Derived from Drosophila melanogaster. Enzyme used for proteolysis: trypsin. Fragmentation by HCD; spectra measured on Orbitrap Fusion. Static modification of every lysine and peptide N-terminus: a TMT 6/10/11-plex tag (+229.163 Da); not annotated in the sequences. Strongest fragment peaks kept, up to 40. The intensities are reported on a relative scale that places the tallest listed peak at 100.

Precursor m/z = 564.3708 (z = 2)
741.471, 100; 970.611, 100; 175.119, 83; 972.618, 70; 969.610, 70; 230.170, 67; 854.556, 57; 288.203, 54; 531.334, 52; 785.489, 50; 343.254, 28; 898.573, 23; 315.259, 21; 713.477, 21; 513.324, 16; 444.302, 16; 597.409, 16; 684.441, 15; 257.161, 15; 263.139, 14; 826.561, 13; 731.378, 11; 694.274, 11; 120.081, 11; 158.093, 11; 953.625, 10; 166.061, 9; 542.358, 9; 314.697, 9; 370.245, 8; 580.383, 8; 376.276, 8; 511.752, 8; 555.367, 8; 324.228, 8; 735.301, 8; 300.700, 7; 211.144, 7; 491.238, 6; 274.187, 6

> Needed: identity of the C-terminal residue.
Arginine (R)

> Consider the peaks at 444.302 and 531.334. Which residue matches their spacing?
Peak-to-peak difference 87.032; matches serine (S), residue mass 87.032.

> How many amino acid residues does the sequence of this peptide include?
8 residues.

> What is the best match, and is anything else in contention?
LTSPLLVR, very strong, 99%

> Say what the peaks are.
mz,ion
175.12,y_1
274.19,y_2
597.41,y_5
684.44,y_6
785.49,y_7
343.25,b_1
444.30,b_2
531.33,b_3
741.47,b_5
854.56,b_6
953.63,b_7
158.09,y_1-NH3
257.16,y_2-NH3
370.25,y_3-NH3
580.38,y_5-NH3
513.32,b_3-H2O
315.26,a_1
713.48,a_5
826.56,a_6
555.37,precursor-H2O++
211.14,internal PL
324.23,internal PLL
230.17,whole tag